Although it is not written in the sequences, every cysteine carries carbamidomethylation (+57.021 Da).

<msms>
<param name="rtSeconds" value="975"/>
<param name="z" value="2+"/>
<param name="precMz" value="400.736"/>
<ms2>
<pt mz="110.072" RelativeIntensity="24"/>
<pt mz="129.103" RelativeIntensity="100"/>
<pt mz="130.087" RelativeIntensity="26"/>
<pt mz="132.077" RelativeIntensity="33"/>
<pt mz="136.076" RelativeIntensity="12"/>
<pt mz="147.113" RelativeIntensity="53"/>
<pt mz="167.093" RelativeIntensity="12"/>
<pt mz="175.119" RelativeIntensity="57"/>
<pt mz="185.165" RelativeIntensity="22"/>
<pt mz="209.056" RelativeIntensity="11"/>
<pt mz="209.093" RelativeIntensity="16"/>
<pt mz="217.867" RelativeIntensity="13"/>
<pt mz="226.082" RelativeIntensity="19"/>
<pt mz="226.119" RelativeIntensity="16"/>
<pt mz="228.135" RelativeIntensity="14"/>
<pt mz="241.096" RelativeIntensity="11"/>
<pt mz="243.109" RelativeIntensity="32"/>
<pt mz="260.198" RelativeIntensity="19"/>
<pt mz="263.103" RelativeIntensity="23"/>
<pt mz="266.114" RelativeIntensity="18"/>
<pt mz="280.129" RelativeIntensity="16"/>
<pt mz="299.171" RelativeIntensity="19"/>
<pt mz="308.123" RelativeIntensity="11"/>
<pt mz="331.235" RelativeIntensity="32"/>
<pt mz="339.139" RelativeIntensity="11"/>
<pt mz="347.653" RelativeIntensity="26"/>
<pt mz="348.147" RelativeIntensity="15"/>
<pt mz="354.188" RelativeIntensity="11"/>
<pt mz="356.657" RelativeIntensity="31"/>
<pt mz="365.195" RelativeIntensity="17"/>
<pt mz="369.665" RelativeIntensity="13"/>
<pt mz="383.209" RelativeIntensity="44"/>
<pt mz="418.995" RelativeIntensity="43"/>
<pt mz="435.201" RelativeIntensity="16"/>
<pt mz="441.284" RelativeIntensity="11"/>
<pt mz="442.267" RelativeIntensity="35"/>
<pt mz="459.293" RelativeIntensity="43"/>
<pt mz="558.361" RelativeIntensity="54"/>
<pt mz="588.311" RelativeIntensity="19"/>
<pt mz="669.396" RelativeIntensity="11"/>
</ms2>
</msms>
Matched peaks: y1 +K at 147.113 | y2 +L at 260.198 | y3 +A at 331.235 | y4 +Q at 459.293 | y5 +V at 558.361 | b2 +NQ at 243.109 | y1-H2O at 129.103 | y1-NH3 at 130.087 | y4-H2O at 441.284 | y4-NH3 at 442.267 | y6-NH3 at 669.396 | b2-NH3 at 226.082 | internal VQA at 299.171
Match: NQVQALK
Confidence: almost certain
Modified residues: none | Theoretical neutral mass: 799.4552 Da | Backbone bonds with an ion: 5 of 6 | Protein's organism: Homo sapiens | Measured neutral mass: 799.457 Da | Stretches of unproven order: N1-Q2

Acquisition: The material is from Homo sapiens. Digested with trypsin. Instrument = Q Exactive; fragmentation = HCD.